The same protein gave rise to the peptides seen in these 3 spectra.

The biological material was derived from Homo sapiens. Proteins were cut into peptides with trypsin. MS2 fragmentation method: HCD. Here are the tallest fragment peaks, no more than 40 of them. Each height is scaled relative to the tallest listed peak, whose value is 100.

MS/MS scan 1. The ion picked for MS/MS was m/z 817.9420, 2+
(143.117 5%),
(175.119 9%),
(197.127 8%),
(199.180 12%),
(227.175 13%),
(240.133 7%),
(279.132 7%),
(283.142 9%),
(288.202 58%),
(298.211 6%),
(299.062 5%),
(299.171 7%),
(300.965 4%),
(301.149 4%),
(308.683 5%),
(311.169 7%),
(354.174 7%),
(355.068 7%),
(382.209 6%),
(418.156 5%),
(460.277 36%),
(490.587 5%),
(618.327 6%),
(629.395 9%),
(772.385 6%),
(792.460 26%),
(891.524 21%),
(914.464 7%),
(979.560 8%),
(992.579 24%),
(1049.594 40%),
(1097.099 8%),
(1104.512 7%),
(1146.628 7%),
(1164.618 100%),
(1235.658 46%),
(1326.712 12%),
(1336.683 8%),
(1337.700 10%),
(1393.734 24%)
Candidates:
1. AAVGTAN[Deamidated]GTVYLLDLR	secure, 99%
Marked peaks:
(143.117 5%) [unknown],
(175.119 9%) [y(1)],
(197.127 8%) [unknown],
(199.180 12%) [internal LL-CO],
(227.175 13%) [internal LL],
(240.133 7%) [unknown],
(279.132 7%) [unknown],
(283.142 9%) [unknown],
(288.202 58%) [y(2)],
(298.211 6%) [unknown],
(299.062 5%) [unknown],
(299.171 7%) [b(4)],
(300.965 4%) [unknown],
(301.149 4%) [unknown],
(308.683 5%) [unknown],
(311.169 7%) [unknown],
(354.174 7%) [unknown],
(355.068 7%) [unknown],
(382.209 6%) [b(5)-H2O],
(418.156 5%) [unknown],
(460.277 36%) [unknown],
(490.587 5%) [unknown],
(618.327 6%) [y(11) 2+],
(629.395 9%) [y(5)],
(772.385 6%) [unknown],
(792.460 26%) [y(6)],
(891.524 21%) [y(7)],
(914.464 7%) [unknown],
(979.560 8%) [unknown],
(992.579 24%) [y(8)],
(1049.594 40%) [y(9)],
(1097.099 8%) [unknown],
(1104.512 7%) [unknown],
(1146.628 7%) [unknown],
(1164.618 100%) [y(10)],
(1235.658 46%) [y(11)],
(1326.712 12%) [unknown],
(1336.683 8%) [unknown],
(1337.700 10%) [unknown],
(1393.734 24%) [y(13)]

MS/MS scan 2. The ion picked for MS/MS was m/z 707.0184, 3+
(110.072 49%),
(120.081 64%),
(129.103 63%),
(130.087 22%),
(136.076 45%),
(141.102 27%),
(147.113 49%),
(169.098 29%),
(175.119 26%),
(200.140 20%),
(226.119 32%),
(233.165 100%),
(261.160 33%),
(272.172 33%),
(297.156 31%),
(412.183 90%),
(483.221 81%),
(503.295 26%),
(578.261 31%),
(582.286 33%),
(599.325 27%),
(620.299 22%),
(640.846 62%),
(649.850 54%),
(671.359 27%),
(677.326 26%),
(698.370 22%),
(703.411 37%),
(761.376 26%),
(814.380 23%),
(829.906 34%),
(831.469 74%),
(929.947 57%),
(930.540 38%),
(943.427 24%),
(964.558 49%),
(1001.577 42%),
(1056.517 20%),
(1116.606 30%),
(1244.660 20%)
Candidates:
1. FIAEHGASHLLEHVGQMDK	secure, 99%
Marked peaks:
(110.072 49%) [imm H],
(120.081 64%) [imm F],
(129.103 63%) [y(1)-H2O],
(130.087 22%) [y(1)-NH3],
(136.076 45%) [unknown],
(141.102 27%) [unknown],
(147.113 49%) [y(1)],
(169.098 29%) [unknown],
(175.119 26%) [unknown],
(200.140 20%) [unknown],
(226.119 32%) [unknown],
(233.165 100%) [a(2)],
(261.160 33%) [b(2)],
(272.172 33%) [unknown],
(297.156 31%) [unknown],
(412.183 90%) [unknown],
(483.221 81%) [unknown],
(503.295 26%) [unknown],
(578.261 31%) [y(5)],
(582.286 33%) [unknown],
(599.325 27%) [unknown],
(620.299 22%) [y(17) 3+],
(640.846 62%) [unknown],
(649.850 54%) [unknown],
(671.359 27%) [unknown],
(677.326 26%) [y(6)],
(698.370 22%) [unknown],
(703.411 37%) [unknown],
(761.376 26%) [y(14) 2+],
(814.380 23%) [y(7)],
(829.906 34%) [y(15) 2+],
(831.469 74%) [unknown],
(929.947 57%) [y(17) 2+],
(930.540 38%) [unknown],
(943.427 24%) [y(8)],
(964.558 49%) [unknown],
(1001.577 42%) [unknown],
(1056.517 20%) [y(9)],
(1116.606 30%) [unknown],
(1244.660 20%) [unknown]

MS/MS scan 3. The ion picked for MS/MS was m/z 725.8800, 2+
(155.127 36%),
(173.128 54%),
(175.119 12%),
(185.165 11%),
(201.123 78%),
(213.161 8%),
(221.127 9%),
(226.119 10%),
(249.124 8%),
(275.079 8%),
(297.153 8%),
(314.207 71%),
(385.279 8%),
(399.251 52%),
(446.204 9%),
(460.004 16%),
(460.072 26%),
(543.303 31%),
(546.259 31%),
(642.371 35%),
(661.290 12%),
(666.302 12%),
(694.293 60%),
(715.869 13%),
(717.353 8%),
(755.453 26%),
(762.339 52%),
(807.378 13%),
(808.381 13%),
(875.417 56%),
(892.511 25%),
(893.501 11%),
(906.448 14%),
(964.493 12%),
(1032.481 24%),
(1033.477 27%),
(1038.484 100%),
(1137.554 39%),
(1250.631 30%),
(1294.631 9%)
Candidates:
1. TVLVYLTDANADR	secure, 99%
Marked peaks:
(155.127 36%) [unknown],
(173.128 54%) [a(2)],
(175.119 12%) [y(1)],
(185.165 11%) [internal VL-CO],
(201.123 78%) [b(2)],
(213.161 8%) [internal VL],
(221.127 9%) [unknown],
(226.119 10%) [unknown],
(249.124 8%) [unknown],
(275.079 8%) [unknown],
(297.153 8%) [unknown],
(314.207 71%) [b(3)],
(385.279 8%) [unknown],
(399.251 52%) [unknown],
(446.204 9%) [unknown],
(460.004 16%) [unknown],
(460.072 26%) [unknown],
(543.303 31%) [unknown],
(546.259 31%) [y(5)],
(642.371 35%) [unknown],
(661.290 12%) [y(6)],
(666.302 12%) [unknown],
(694.293 60%) [unknown],
(715.869 13%) [unknown],
(717.353 8%) [unknown],
(755.453 26%) [unknown],
(762.339 52%) [y(7)],
(807.378 13%) [unknown],
(808.381 13%) [unknown],
(875.417 56%) [y(8)],
(892.511 25%) [unknown],
(893.501 11%) [unknown],
(906.448 14%) [unknown],
(964.493 12%) [unknown],
(1032.481 24%) [unknown],
(1033.477 27%) [unknown],
(1038.484 100%) [y(9)],
(1137.554 39%) [y(10)],
(1250.631 30%) [y(11)],
(1294.631 9%) [unknown]

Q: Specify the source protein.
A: Telomerase protein component 1 (TEP1, Q99973).